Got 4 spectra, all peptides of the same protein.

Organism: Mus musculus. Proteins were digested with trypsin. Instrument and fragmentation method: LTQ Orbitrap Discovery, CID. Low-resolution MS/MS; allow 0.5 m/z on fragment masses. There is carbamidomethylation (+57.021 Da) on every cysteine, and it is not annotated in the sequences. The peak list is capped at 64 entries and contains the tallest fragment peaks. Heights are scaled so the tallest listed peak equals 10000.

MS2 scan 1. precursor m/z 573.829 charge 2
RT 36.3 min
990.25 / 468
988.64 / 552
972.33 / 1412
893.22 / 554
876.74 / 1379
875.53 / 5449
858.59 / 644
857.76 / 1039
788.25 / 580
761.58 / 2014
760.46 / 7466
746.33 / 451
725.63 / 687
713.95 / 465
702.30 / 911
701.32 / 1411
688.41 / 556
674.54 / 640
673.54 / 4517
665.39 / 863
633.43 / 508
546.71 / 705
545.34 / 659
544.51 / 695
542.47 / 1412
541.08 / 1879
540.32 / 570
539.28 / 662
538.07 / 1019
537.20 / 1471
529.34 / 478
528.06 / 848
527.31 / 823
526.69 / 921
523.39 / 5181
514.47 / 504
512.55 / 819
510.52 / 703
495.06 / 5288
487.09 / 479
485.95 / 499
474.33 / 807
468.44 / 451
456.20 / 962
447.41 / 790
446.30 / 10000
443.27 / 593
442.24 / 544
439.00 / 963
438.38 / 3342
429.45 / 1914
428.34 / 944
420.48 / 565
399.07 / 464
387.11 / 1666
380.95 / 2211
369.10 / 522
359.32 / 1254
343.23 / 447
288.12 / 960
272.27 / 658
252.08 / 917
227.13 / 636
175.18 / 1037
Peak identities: y1 175.18, y2 288.12, y3 359.32, y4 446.30, y6 673.54, y7 760.46, y7^2 380.95, y8 875.53, y8^2 438.38, y9 988.64, y9^2 495.06, y10^2 523.39, b3 272.27, b4 387.11, b5 474.33, b7 701.32, b8 788.25, b10 972.33, y4-18 428.34, b4-18 369.10, b5-18 456.20, y4 iso1 447.41, y6 iso1 674.54, y7 iso1 761.58
Sequences that fit:
  TGLDSVKSALR - 95%

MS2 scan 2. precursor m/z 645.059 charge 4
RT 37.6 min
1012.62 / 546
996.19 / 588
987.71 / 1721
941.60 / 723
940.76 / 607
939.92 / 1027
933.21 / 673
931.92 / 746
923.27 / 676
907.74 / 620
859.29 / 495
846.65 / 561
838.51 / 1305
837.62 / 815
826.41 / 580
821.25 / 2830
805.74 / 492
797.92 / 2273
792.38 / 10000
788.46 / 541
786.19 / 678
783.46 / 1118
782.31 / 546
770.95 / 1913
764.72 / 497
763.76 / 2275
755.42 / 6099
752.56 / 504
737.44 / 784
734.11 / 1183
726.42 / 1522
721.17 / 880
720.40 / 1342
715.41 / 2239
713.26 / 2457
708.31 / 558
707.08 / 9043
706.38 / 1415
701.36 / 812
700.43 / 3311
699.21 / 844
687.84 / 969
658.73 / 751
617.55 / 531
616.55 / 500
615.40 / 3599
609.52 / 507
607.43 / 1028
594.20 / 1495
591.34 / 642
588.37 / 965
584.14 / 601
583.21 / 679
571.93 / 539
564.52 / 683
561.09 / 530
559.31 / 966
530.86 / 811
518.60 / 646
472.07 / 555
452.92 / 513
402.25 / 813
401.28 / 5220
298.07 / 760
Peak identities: y3 401.28, y6 700.43, y12^2 707.08, y13^2 763.76, y14^2 821.25, y19^3 755.42, y20^3 797.92, b14^3 588.37, b15^2 939.92, b18^3 726.42, b2-17 298.07, b6-17 792.38, y3 iso1 402.25, y6 iso1 701.36
Sequences that fit:
  WQM(ox)ALYKDLPNRTEDPSDPER - 99%

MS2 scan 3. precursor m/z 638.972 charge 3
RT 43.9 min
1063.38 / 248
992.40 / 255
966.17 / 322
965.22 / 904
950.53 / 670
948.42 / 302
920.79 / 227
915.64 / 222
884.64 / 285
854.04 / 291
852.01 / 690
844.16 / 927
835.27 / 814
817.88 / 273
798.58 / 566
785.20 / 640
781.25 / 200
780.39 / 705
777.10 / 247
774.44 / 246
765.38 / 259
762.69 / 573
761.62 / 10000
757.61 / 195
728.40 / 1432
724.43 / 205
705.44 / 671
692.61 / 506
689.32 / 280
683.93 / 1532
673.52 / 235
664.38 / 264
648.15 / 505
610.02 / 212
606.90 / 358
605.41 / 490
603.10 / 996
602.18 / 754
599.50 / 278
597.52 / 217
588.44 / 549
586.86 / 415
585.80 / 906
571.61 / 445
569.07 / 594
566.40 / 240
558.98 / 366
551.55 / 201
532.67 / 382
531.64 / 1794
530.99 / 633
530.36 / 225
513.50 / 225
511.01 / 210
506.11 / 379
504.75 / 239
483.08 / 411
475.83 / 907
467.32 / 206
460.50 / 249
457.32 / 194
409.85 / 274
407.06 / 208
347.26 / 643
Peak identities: y6 602.18, y7 689.32, y9^2 475.83, y10 1063.38, b3 407.06, b4 506.11, b8 965.22, b13^2 728.40, b12-18^2 683.93, b15^2 or b7-17 835.27, b8 iso1 966.17
Sequences that fit:
  YNEVM(ox)QALNM(ox)SAALTAR - 90%

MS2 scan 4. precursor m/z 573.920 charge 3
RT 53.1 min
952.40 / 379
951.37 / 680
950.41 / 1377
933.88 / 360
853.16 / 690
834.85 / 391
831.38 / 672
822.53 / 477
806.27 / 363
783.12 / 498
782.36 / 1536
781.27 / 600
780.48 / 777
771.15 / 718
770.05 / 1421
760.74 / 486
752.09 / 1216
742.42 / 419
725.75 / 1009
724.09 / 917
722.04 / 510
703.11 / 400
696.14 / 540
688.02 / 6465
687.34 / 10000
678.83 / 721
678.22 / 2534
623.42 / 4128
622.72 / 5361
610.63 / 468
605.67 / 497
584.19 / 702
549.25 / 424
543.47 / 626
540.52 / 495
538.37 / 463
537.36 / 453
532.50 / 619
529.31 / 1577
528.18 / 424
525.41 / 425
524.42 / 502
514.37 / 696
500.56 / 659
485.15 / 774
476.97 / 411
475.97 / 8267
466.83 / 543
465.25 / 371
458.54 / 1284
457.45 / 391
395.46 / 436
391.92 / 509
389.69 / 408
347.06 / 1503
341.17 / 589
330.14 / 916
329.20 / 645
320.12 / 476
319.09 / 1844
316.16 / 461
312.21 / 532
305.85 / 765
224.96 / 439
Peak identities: y6 782.36, y8 950.41, y9^2 549.25, y10^2 622.72, y11^2 687.34, y11^3 458.54, y12^2 780.48, b2 347.06, b5 770.05, y11-18^2 678.22, a2 319.09, y8^2 or b3 475.97, b5 iso1 771.15, y8 iso1 951.37
Sequences that fit:
  CWEFFPAGDCFRK - 99%

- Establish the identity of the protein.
  Ryanodine receptor 2 (Ryr2, E9Q401).